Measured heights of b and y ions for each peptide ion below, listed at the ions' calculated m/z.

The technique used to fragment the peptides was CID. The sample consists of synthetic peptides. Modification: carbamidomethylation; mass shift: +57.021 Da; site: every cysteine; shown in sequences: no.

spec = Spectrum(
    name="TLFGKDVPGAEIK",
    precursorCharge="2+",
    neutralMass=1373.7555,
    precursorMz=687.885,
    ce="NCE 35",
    moz=[215.14, 260.20, 357.21, 362.21, 381.21, 389.24, 414.73, 419.23, 458.25, 460.28, 478.77, 493.77, 507.28, 517.30, 547.32, 558.29, 580.82, 614.35, 637.36, 662.35, 713.42, 761.42, 828.45, 858.47, 915.49, 956.54, 986.53, 1013.56, 1115.57, 1160.63, 1228.66],
    relInt=[54, 121, 3, 40, 1, 26, 2, 34, 6, 17, 41, 2, 62, 46, 181, 44, 1000, 758, 80, 163, 266, 317, 480, 16, 14, 109, 48, 321, 312, 171, 101],
    assignment=["b2", "y2", "y7(2+)", "b3", "b7(2+)", "y3", "y8(2+)", "b4", "b9(2+)", "y4", "y9(2+)", "b10(2+)", "y10(2+)", "y5", "b5", "b11(2+)", "y11(2+)", "y6", "y12(2+)", "b6", "y7", "b7", "y8", "b8", "b9", "y9", "b10", "y10", "b11", "y11", "b12"]
)

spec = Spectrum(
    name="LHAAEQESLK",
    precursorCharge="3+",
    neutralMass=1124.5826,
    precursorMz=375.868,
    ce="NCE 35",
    moz=[147.11, 174.12, 197.12, 238.64, 251.15, 260.20, 261.64, 302.67, 322.19, 325.67, 347.23, 367.19, 390.19, 393.22, 402.71, 433.70, 438.23, 476.27, 490.25, 506.76, 522.27, 604.33, 650.33, 733.37, 779.37, 866.40],
    relInt=[75, 3, 22, 60, 44, 48, 426, 388, 39, 1000, 502, 103, 351, 214, 16, 66, 34, 987, 37, 7, 319, 242, 74, 4, 1, 7],
    assignment=["y1", "y3(2+)", "b4(2+)", "y4(2+)", "b2", "y2", "b5(2+)", "y5(2+)", "b3", "b6(2+)", "y3", "y6(2+)", "b7(2+)", "b4", "y7(2+)", "b8(2+)", "y8(2+)", "y4", "b9(2+)", "y9(2+)", "b5", "y5", "b6", "y6", "b7", "b8"]
)

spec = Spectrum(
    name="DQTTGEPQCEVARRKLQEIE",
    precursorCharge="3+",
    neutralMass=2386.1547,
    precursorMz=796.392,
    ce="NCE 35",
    moz=[244.09, 261.14, 345.14, 380.22, 390.19, 446.19, 458.27, 503.21, 518.25, 536.32, 571.84, 621.37, 631.33, 632.25, 685.89, 736.83, 759.42, 765.91, 814.88, 857.36, 878.46, 878.92, 915.53, 935.47, 971.49, 999.49, 1017.39, 1022.02, 1064.02, 1071.63, 1072.54, 1120.56, 1136.57, 1142.66, 1146.44, 1241.73, 1245.51, 1316.54, 1370.78],
    relInt=[45, 5, 20, 3, 4, 6, 2, 7, 6, 14, 11, 24, 20, 36, 16, 12, 16, 31, 9, 4, 828, 828, 7, 19, 800, 88, 7, 1000, 131, 15, 757, 27, 5, 2, 4, 2, 1, 7, 1],
    assignment=["b2", "y2", "b3", "y6(2+)", "y3", "b4", "y7(2+)", "b5", "y4", "y8(2+)", "y9(2+)", "y10(2+)", "y5", "b6", "y11(2+)", "b13(2+)", "y6", "y12(2+)", "b14(2+)", "b8", "y14(2+)", "b15(2+)", "y7", "b16(2+)", "y16(2+)", "b17(2+)", "b9", "y17(2+)", "b18(2+)", "y8", "y18(2+)", "b19(2+)", "y19(2+)", "y9", "b10", "y10", "b11", "b12", "y11"]
)

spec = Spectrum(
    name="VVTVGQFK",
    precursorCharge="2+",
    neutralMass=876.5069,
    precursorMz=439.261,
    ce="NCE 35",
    moz=[147.11, 199.14, 240.13, 294.18, 300.19, 340.19, 389.73, 399.26, 422.24, 456.28, 479.26, 578.33, 584.34, 679.38, 731.41, 778.45],
    relInt=[4, 295, 1, 14, 49, 41, 7, 40, 9, 4, 132, 89, 11, 1000, 6, 19],
    assignment=["y1", "b2", "y4(2+)", "y2", "b3", "y6(2+)", "y7(2+)", "b4", "y3", "b5", "y4", "y5", "b6", "y6", "b7", "y7"]
)

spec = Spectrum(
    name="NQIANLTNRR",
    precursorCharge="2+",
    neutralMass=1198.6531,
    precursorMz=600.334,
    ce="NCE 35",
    moz=[175.12, 243.11, 330.20, 331.22, 356.19, 387.22, 422.74, 427.23, 445.26, 479.28, 513.28, 541.27, 543.31, 546.31, 654.36, 659.39, 755.40, 773.44, 844.47, 869.45, 957.56, 1025.55, 1085.62],
    relInt=[133, 1000, 28, 69, 559, 93, 210, 181, 64, 275, 73, 115, 350, 382, 79, 110, 67, 118, 227, 27, 80, 511, 2],
    assignment=["y1", "b2", "y5(2+)", "y2", "b3", "y6(2+)", "y7(2+)", "b4", "y3", "y8(2+)", "b9(2+)", "b5", "y9(2+)", "y4", "b6", "y5", "b7", "y6", "y7", "b8", "y8", "b9", "y9"]
)

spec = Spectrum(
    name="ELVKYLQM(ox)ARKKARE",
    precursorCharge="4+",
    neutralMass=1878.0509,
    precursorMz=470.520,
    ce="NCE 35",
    moz=[148.06, 188.10, 211.13, 252.15, 263.17, 286.85, 304.16, 316.20, 317.18, 335.86, 342.20, 375.20, 378.55, 394.25, 416.24, 429.77, 459.60, 470.30, 470.59, 502.29, 503.28, 503.29, 511.27, 513.29, 525.97, 546.79, 567.31, 578.01, 584.01, 623.86, 624.84, 631.39, 633.36, 688.89, 705.39, 746.44, 769.44, 788.46, 858.53, 874.50, 875.51],
    relInt=[4, 1, 5, 53, 1, 7, 3, 15, 3, 33, 4, 69, 66, 36, 92, 224, 8, 20, 20, 38, 435, 435, 3, 1000, 25, 812, 585, 75, 25, 62, 21, 31, 11, 9, 111, 16, 2, 1, 2, 1, 1],
    assignment=["y1", "y3(2+)", "y5(3+)", "y4(2+)", "y6(3+)", "y7(3+)", "y2", "y5(2+)", "b5(2+)", "y8(3+)", "b3", "y3", "y9(3+)", "y6(2+)", "y10(3+)", "y7(2+)", "b11(3+)", "b4", "y11(3+)", "b12(3+)", "y8(2+)", "y4", "b8(2+)", "y12(3+)", "b13(3+)", "b9(2+)", "y9(2+)", "b14(3+)", "y14(3+)", "y10(2+)", "b10(2+)", "y5", "b5", "b11(2+)", "y11(2+)", "b6", "y12(2+)", "b13(2+)", "y7", "b7", "y14(2+)"]
)

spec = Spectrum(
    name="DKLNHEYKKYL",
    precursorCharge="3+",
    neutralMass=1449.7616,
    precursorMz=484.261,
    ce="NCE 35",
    moz=[179.11, 212.13, 236.13, 244.13, 276.18, 295.17, 357.71, 369.18, 422.23, 423.26, 471.26, 514.76, 547.79, 551.36, 578.81, 604.33, 608.32, 660.34, 668.37, 714.42, 737.36, 843.46, 900.42, 980.52, 1028.52, 1094.56, 1156.61, 1207.65],
    relInt=[2, 4, 5, 65, 7, 150, 379, 184, 70, 164, 32, 39, 246, 108, 171, 1000, 150, 446, 31, 243, 102, 74, 20, 13, 26, 5, 1, 1],
    assignment=["b3(2+)", "y3(2+)", "b4(2+)", "b2", "y4(2+)", "y2", "y5(2+)", "b6(2+)", "y6(2+)", "y3", "b4", "b8(2+)", "y8(2+)", "y4", "b9(2+)", "y9(2+)", "b5", "b10(2+)", "y10(2+)", "y5", "b6", "y6", "b7", "y7", "b8", "y8", "b9", "y9"]
)

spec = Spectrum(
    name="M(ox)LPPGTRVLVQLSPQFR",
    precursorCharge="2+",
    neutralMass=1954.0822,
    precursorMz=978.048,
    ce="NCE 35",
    moz=[322.19, 358.18, 450.25, 455.23, 491.28, 512.25, 544.32, 547.30, 604.84, 613.30, 634.33, 661.39, 671.90, 722.43, 747.41, 750.94, 753.43, 769.40, 799.46, 847.99, 868.47, 875.47, 890.99, 904.53, 974.54, 981.55, 1080.62, 1087.63, 1186.69, 1208.68, 1321.77, 1342.80, 1408.80, 1500.86, 1505.85, 1597.92, 1633.91, 1694.97, 1780.98],
    relInt=[24, 8, 30, 50, 27, 40, 18, 214, 41, 20, 158, 45, 65, 110, 146, 92, 82, 92, 132, 1000, 100, 262, 130, 718, 4, 17, 169, 125, 193, 130, 92, 14, 246, 22, 15, 13, 39, 17, 122],
    assignment=["y2", "b3", "y3", "b4", "b9(2+)", "b5", "y9(2+)", "y4", "b11(2+)", "b6", "y5", "b12(2+)", "y11(2+)", "y12(2+)", "y6", "y13(2+)", "b14(2+)", "b7", "y14(2+)", "y15(2+)", "b8", "y7", "b16(2+)", "y16(2+)", "y8", "b9", "b10", "y9", "y10", "b11", "b12", "y11", "b13", "y13", "b14", "y14", "b15", "y15", "b16"]
)

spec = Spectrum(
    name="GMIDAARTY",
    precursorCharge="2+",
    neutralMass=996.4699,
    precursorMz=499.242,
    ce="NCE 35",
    moz=[182.08, 189.07, 283.13, 291.16, 302.15, 358.18, 405.21, 408.71, 417.18, 439.23, 470.73, 488.22, 510.27, 559.25, 581.30, 696.33, 715.36, 809.42, 816.40, 940.46],
    relInt=[167, 222, 389, 2, 259, 13, 804, 78, 193, 325, 65, 375, 596, 217, 336, 1000, 482, 450, 379, 1],
    assignment=["y1", "b2", "y2", "y5(2+)", "b3", "b7(2+)", "y7(2+)", "b8(2+)", "b4", "y3", "y8(2+)", "b5", "y4", "b6", "y5", "y6", "b7", "y7", "b8", "y8"]
)

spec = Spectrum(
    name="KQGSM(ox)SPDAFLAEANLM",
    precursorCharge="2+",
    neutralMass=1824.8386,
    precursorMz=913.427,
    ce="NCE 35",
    moz=[257.16, 263.14, 314.18, 377.19, 401.21, 424.18, 448.22, 533.24, 548.25, 577.27, 589.78, 625.30, 635.28, 648.30, 689.82, 725.34, 732.33, 761.39, 782.36, 838.90, 847.36, 918.40, 979.49, 1065.47, 1094.52, 1178.55, 1191.57, 1249.59, 1278.60, 1378.63, 1425.64, 1449.67, 1512.67, 1563.71, 1569.69, 1676.79, 1697.75],
    relInt=[1, 4, 4, 19, 7, 5, 26, 3, 26, 30, 7, 24, 55, 57, 45, 54, 21, 57, 252, 1000, 77, 16, 18, 139, 7, 199, 48, 167, 41, 135, 6, 99, 9, 14, 13, 1, 2],
    assignment=["b2", "y2", "b3", "y3", "b4", "b8(2+)", "y4", "b10(2+)", "b5", "y5", "b11(2+)", "b12(2+)", "b6", "y6", "b13(2+)", "b14(2+)", "b7", "y7", "b15(2+)", "b16(2+)", "b8", "b9", "y9", "b10", "y10", "b11", "y11", "b12", "y12", "b13", "y13", "b14", "y14", "b15", "y15", "b16", "y16"]
)